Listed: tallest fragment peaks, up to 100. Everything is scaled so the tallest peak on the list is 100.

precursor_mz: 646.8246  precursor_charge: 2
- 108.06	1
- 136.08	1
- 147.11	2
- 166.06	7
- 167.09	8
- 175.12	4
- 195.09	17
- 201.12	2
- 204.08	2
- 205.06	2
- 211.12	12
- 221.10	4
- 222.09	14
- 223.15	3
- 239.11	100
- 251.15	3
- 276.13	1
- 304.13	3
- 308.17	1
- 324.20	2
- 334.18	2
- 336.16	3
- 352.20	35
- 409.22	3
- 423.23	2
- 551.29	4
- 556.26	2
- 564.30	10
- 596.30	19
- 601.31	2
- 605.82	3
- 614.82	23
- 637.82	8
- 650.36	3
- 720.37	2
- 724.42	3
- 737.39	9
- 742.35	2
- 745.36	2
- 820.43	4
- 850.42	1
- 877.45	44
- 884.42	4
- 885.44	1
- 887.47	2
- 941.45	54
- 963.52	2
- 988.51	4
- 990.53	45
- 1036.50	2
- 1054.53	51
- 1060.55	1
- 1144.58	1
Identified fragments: 175.12 y1 +R, 423.23 y3 +TF, 551.29 y4 +Q, 650.36 y5 +V, 737.39 y6 +S, 884.42 y7 +M[Oxidation], 941.45 y8 +G, 1054.53 y9 +I, 596.30 y10^2 +H, 239.11 b2 +TH, 352.20 b3 +I, 409.22 b4 +G, 556.26 b5 +M[Oxidation], 742.35 b7 +SV, 720.37 y6-NH3, 820.43 y7-CH4SO, 877.45 y8-CH4SO, 990.53 y9-CH4SO, 564.30 y10-CH4SO^2, 221.10 b2-H2O, 334.18 b3-H2O, 211.12 a2, 324.20 a3, 614.82 p-CH4SO^2, 637.82 p-H2O^2, 205.06 int GM[Oxidation], 223.15 int HI-CO, 251.15 int HI, 308.17 int HIG
Possible peptides:
  THIGM[Oxidation]SVQTFR [99%]
Formula: C55H89N17O17S | Precursor error: +0.3 ppm | Bond coverage: 9 of 10 | Protein's organism: Homo sapiens | Measured neutral mass: 1291.635 Da

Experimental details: The specimen is from Homo sapiens. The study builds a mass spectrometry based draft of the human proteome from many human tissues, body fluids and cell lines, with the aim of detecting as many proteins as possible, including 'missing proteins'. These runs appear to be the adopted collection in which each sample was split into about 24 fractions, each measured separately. The proteins underwent trypsin digestion. Fragmented using HCD.